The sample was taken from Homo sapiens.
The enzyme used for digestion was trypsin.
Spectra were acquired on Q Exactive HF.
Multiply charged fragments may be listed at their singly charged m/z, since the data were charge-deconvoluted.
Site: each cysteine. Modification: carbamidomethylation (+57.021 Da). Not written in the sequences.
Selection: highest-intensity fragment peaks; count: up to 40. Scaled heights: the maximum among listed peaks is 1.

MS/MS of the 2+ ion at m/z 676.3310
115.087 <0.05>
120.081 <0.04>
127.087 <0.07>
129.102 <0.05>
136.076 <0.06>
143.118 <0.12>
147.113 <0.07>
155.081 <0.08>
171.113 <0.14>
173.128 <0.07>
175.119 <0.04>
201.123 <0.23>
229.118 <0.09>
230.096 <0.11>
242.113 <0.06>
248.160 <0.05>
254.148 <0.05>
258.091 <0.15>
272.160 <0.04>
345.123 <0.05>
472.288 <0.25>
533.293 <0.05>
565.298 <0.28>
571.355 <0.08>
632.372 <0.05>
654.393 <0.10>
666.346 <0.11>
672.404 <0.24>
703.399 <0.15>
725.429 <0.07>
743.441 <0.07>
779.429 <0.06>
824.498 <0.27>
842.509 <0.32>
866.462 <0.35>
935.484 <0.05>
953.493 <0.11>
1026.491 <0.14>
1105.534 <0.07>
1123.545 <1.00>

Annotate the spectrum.
m/z 147.113: y1
m/z 248.160: y2
m/z 565.298: y5
m/z 666.346: y6
m/z 779.429: y7
m/z 866.462: y8
m/z 1026.491: y9
m/z 1123.545: y10
m/z 229.118: b2
m/z 129.102: y1-H2O
m/z 1105.534: y10-H2O
m/z 201.123: a2
m/z 127.087: int(PG-CO)
m/z 155.081: int(PG)
m/z 230.096: int(PC-CO)
m/z 258.091: int(PC)
m/z 345.123: int(PCS)
m/z 136.076: Y immonium

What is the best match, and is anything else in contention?
VEPCSLTPGYTK (0.99)

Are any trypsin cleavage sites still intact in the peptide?
None were missed.

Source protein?
Elongator complex protein 4 (ELP4, Q96EB1), residues 215 to 226.

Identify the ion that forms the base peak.
That's y10 at m/z 1123.545, in other words the last 10 residues (PCSLTPGYTK), charge 1+.

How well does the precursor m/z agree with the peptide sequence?
Referenced to the computed m/z of 676.3318, the error is -1.1 ppm.